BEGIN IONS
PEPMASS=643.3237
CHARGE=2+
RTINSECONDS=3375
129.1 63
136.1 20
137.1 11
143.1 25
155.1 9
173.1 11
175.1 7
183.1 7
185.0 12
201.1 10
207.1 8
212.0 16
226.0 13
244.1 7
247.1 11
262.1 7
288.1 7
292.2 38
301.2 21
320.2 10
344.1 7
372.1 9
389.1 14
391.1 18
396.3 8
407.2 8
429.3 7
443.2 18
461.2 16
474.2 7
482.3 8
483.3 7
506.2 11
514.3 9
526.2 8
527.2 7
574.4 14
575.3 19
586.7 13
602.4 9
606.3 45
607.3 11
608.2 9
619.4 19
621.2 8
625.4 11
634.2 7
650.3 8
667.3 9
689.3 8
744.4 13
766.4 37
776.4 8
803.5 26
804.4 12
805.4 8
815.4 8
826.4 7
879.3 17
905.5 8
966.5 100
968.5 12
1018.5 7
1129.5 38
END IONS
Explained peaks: 175.1 is y1, 262.1 is y2, 391.1 is y3, 506.2 is y4, 619.4 is y5, 766.4 is y6, 879.3 is y7, 966.5 is y8, 1129.5 is y9, 320.2 is b2, 407.2 is b3, 667.3 is b5, 244.1 is y2-18, 389.1 is b3-18, 129.1 is a1, 292.2 is a2, 634.2 is parent-18^2, 136.1 is immonium Y
Top candidate: (+57.02)-VYSLFLDESR
Estimated confidence: 80%

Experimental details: Origin (species): Homo sapiens. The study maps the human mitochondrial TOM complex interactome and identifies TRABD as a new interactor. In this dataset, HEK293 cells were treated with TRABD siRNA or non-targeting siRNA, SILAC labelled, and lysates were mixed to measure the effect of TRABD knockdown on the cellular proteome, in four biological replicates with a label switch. Recorded for this sample: strain: HEK293 Flp-In T-REx; material: whole cell lysate; medium: SILAC DMEM high glucose with 10% dialyzed FBS; time: 72 h after siRNA transfection; silac mix: TRABD siRNA versus non-targeting siRNA. Cleavage enzyme: trypsin. Which instrument and fragmentation? Orbitrap Ascend and HCD. Fragment masses are of low resolution, good to about 0.5 m/z.